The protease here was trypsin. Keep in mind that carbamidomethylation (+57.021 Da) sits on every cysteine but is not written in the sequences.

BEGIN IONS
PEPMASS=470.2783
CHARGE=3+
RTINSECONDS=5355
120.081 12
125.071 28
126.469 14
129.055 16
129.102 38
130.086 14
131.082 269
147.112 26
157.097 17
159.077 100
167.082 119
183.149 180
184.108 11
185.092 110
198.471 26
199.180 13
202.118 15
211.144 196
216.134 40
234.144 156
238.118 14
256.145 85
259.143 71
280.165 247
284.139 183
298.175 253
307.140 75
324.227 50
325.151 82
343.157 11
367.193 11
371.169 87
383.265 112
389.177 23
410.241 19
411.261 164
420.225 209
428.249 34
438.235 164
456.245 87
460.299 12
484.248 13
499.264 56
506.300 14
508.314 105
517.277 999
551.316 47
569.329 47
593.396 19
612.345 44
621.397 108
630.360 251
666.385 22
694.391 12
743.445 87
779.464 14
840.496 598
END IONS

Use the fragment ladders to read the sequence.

Taking the precursor at m/z 470.2783 with its charge of 3+, we get a neutral mass of 1407.813 Da.

y series, read from the C-terminus, starting from water plus a proton (19.018):
y1 147.112: +128.094 = K
y2 234.144: +87.032 = S
y3 420.225: +186.081 = W
y4 517.277: +97.052 = P
y5 630.360: +113.083 = L/I
y6 743.445: +113.085 = L/I
y7 840.496: +97.051 = P
Delta mass, final y ion to intact peptide (MH+): 568.32 = a gap (residues unknown)

b ions read from the N-terminal end; the starting point is a proton (1.007):
b2 159.077: +158.070 = a gap consistent with A + S, or G + T
b4 343.157: +184.080 = a gap consistent with P + S
b5 456.245: +113.088 = L/I
b6 569.329: +113.084 = L/I
b7 666.385: +97.056 = P
b8 779.464: +113.079 = L/I

From these steps alone: <gap 158.070><gap 184.080>LLPLLPWSK. Read L as L or I.

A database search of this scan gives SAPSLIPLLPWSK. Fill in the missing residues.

SA weighs 158.069, for the gap of 158.070.
PS weighs 184.085, for the gap of 184.080.
Whole peptide: calculated 1407.813 Da, measured 1407.813.

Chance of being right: 0.99
Peak identities: y1-H2O (129.102), y1-NH3 (130.086), a2 (131.082), y1 (147.112), PS-CO internal (157.097), b2 (159.077), PS-H2O internal (167.082), IP-CO internal (183.149), PS internal (185.092), IP internal (211.144), y2-H2O (216.134), y2 (234.144), b3-H2O (238.118), PW-CO internal (256.145), y4(2+) (259.143), PSL-H2O internal (280.165), PW internal (284.139), PSL internal (298.175), LIP internal (324.227), b4-H2O (325.151), b4 (343.157), PWS internal (371.169), PSLI internal (411.261), y3 (420.225), a5 (428.249), b5-H2O (438.235), b5 (456.245), y4-H2O (499.264), PSLIP internal (508.314), y4 (517.277), b6-H2O (551.316), b6 (569.329), y5-H2O (612.345), PSLIPL internal (621.397), y5 (630.360), b7 (666.385), PLLPWS internal (694.391), y6 (743.445), b8 (779.464), y7 (840.496)